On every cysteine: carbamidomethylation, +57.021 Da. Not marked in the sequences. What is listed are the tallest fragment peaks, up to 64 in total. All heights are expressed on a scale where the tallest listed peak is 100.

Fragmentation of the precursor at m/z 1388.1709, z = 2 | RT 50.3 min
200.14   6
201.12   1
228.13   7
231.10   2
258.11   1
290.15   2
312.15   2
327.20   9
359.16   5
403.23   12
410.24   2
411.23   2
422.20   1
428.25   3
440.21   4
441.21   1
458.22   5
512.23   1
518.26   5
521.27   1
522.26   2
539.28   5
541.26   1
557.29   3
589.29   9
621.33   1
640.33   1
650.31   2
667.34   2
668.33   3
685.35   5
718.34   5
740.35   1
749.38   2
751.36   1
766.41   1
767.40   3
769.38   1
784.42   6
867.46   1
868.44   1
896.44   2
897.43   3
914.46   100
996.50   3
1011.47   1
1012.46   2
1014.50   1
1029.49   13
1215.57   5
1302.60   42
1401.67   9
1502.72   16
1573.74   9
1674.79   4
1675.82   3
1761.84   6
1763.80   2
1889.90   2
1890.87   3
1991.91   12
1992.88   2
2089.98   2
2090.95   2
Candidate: NLVTEQVTESTATVSWDPVEADIDR [almost certain, 99%]
Modifications: none | Molecular formula: C118H187N31O46 | Calculated monoisotopic mass: 2774.3246 Da | Share of listed intensity explained: 90% | Source protein: Tenascin-N (Tnn, Q80Z71) | Residues: 800-824 | Organism: Mus musculus
Fragment annotation: y2 = 290.15, y3 = 403.23, y4 = 518.26, y5 = 589.29, y6 = 718.34, y8 = 914.46, y9 = 1029.49, y10 = 1215.57, y11 = 1302.60, y12 = 1401.67, y13 = 1502.72, y14 = 1573.74, y15 = 1674.79, y16 = 1761.84, y17 = 1890.87, y18 = 1991.91, b2 = 228.13, b3 = 327.20, b4 = 428.25, b5 = 557.29, b6 = 685.35, b7 = 784.42, y8-H2O = 896.44, y8-NH3 = 897.43, y9-H2O = 1011.47, y9-NH3 = 1012.46, b4-H2O = 410.24, b4-NH3 = 411.23, b5-H2O = 539.28, b6-H2O = 667.34, b6-NH3 = 668.33, b7-H2O = 766.41, b7-NH3 = 767.40, b8-H2O = 867.46, b8-NH3 = 868.44, b9-H2O = 996.50, a2 = 200.14, int. VT = 201.12, int. TE = 231.10, int. EQ = 258.11, int. DPV = 312.15, int. TEQ = 359.16, int. VTEQ = 458.22

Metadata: The sample was obtained from Mus musculus. Proteins were cut into peptides with trypsin. Spectrometer: Q Exactive HF.